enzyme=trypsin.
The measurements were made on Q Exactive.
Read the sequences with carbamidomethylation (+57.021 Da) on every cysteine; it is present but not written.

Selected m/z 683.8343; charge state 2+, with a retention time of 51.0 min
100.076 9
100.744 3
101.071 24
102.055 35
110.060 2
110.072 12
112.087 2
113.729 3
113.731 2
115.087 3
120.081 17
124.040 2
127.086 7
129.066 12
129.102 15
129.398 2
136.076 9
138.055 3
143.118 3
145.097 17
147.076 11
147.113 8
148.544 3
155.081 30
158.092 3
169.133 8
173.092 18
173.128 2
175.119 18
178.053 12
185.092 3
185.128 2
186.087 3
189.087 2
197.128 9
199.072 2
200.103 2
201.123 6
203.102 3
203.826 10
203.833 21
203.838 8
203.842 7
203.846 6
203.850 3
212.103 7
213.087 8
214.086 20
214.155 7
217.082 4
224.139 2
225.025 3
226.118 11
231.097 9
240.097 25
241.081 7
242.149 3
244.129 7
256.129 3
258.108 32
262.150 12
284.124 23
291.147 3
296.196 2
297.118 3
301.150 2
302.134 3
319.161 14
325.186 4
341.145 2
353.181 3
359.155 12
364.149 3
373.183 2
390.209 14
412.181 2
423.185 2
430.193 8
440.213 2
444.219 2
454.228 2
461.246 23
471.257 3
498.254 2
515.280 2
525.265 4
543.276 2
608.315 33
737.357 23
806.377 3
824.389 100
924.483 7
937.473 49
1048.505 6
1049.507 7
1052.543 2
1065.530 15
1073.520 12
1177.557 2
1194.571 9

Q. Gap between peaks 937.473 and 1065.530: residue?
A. Spacing 128.057 -> glutamine (Q), residue mass 128.059.

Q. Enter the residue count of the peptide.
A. Peptide length = 12 residues.

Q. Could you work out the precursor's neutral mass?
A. 1365.654 Da. Working: subtract the proton mass 1.00728 from the m/z, then multiply by 2.

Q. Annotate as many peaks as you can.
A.
y1 175.119
y2 262.150
y3 390.209
y4 461.246
y5 608.315
y6 737.357
y7 824.389
y8 937.473
y9 1065.530
y10 1194.571
b2 173.092
b3 302.134
b4 430.193
b5 543.276
y1-NH3 158.092
y3-NH3 373.183
y4-NH3 444.219
y7-H2O 806.377
y9-NH3 1048.505
y10-NH3 1177.557
b2-H2O 155.081
b3-H2O 284.124
b4-H2O 412.181
b5-H2O 525.265
a2 145.097
a5 515.280
int. LS-CO 173.128
int. SE-CO 189.087
int. SE-H2O 199.072
int. AQ 200.103
int. LS 201.123
int. TE-CO 203.102
int. TE-H2O 213.087
int. QL-CO 214.155
int. SE 217.082
int. TE 231.097
int. EQ-H2O 240.097
int. QL 242.149
int. EQ 258.108
int. TEQ-H2O 341.145
int. TEQ 359.155
int. SEF 364.149
imm. Q 101.071
imm. E 102.055
imm. R-NH3 112.087
imm. F 120.081
y9-NH3 13C 1049.507

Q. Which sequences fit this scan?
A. ATEQLSEFAQSR (99%)

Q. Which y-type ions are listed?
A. y1, y2, y3, y4, y5, y6, y7, y8, y9 and y10.

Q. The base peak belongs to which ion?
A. m/z 824.389 is labelled y7, which refers to the last 7 residues (SEFAQSR), charge 1+.